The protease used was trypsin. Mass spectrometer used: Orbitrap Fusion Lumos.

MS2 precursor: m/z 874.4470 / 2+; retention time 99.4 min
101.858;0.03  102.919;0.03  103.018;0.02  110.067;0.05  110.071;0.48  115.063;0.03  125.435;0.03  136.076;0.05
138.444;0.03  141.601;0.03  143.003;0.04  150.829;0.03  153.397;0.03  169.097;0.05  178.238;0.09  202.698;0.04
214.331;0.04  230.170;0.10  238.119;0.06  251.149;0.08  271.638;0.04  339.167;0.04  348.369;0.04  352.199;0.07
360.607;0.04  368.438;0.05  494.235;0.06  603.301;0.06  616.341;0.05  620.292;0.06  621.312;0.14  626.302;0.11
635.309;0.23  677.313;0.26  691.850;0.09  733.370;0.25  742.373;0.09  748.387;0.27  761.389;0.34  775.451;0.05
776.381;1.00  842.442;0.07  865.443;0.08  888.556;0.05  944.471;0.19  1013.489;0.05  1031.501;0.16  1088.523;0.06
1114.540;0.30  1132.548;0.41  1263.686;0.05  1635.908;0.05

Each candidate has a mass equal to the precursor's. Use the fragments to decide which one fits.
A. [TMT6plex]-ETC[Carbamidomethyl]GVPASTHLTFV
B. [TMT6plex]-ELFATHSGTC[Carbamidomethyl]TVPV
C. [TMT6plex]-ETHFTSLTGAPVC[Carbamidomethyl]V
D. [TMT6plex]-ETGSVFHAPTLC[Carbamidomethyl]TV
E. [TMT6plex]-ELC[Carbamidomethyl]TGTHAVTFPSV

The answer is A. Matched b and y ions stand at 10 for A, 0 for B, 0 for C, 1 for D and 1 for E.

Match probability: 99%
Ion assignments:
ion	m/z
b5	776.381
H immonium	110.071
b9	1132.548
b9-H2O	1114.540
a5	748.387
b4	677.313
b12-H2O 2+	733.370
b10 2+	635.309
b7	944.471
b8	1031.501
b10-H2O 2+	626.302
whole tag	230.170
b12 2+	742.373
b11 2+	691.850
int. HL	251.149
precursor-H2O 2+	865.443
int. THL	352.199
int. PASTH	494.235
b3	620.292
b8-H2O	1013.489
int. PA	169.097
y5	616.341